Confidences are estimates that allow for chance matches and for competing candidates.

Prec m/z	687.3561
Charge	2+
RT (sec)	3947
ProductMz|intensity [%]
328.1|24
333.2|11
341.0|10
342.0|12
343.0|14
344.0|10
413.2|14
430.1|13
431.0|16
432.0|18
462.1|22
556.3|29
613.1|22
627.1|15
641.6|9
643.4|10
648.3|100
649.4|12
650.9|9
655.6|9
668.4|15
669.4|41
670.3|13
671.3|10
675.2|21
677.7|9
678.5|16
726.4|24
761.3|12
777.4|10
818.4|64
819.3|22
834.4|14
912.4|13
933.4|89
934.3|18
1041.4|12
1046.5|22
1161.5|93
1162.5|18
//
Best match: IVDIDGIWEGTR - 99%
PTMs: none
Elemental formula: C61H96N16O20
Monoisotopic mass: 1372.6987 Da
Precursor mass error: -0.8 ppm
Cleavages seen: 8 of 11
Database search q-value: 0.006
Observed mass: 1372.698 Da
Order taken from the database: I1-V2, G10-R12
Peak labels: 333.2 = y3, 462.1 = y4, 648.3 = y5, 761.3 = y6, 818.4 = y7, 933.4 = y8, 1046.5 = y9, 1161.5 = y10, 328.1 = b3, 556.3 = b5, 726.4 = b7, 912.4 = b8, 1041.4 = b9, 413.2 = a4, 678.5 = precursor-H2O++, 649.4 = y5 iso1, 819.3 = y7 iso1, 934.3 = y8 iso1, 1162.5 = y10 iso1

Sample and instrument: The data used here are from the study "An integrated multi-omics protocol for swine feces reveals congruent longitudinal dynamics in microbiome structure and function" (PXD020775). Species sampled: Sus scrofa domesticus. Recorded for this sample: strain: German landrace; material: feces; health: healthy; time: day 30; extract: TRIzol protein extract, in-gel tryptic digest; fraction: gel slice 05. Protein digestion was performed with trypsin. Instrument: LTQ Orbitrap Velos; fragmentation: CID. The fragment scans are low resolution (about ±0.5 m/z).